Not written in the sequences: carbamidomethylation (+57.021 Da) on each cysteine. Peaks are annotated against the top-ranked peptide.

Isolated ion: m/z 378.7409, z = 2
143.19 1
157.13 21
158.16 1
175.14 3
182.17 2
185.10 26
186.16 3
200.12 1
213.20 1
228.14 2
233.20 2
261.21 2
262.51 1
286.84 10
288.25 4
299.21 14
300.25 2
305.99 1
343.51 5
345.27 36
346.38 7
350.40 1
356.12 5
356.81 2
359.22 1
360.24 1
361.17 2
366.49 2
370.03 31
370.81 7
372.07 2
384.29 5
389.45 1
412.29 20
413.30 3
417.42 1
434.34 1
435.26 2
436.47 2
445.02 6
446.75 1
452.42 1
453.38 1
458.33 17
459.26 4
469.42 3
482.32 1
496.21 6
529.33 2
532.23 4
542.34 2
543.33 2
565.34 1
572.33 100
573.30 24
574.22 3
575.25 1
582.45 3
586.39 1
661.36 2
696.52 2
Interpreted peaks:
175.14  y1
288.25  y2
345.27  y3
458.33  y4
572.33  y5
286.84  y5^2
185.10  b2
299.21  b3
412.29  b4
469.42  b5
582.45  b6
384.29  a4
157.13  a2 or y1-H2O
370.03  precursor-H2O^2
413.30  b4 M+1
459.26  y4 M+1
573.30  y5 M+1
Assignment: ALNIGLR
Conf.: 0.99
Chemical formula: C33H61N11O9 | Share of listed intensity explained: 77% | Cleavages seen: 5 of 6 | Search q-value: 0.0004 | Observed mass: 755.467 Da

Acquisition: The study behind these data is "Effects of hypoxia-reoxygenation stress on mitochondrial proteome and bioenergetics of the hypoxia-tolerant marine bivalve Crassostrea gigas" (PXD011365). Organism(s): Magallana gigas. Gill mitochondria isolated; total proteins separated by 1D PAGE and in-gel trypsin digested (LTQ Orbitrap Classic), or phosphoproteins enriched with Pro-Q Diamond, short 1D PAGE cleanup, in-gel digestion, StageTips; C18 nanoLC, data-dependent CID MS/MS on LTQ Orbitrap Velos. Conditions of this sample: material: gill mitochondria; extract: phosphoprotein-enriched mitochondrial proteins. The digesting enzyme was trypsin. Fragment masses are of low resolution, good to about 0.5 m/z.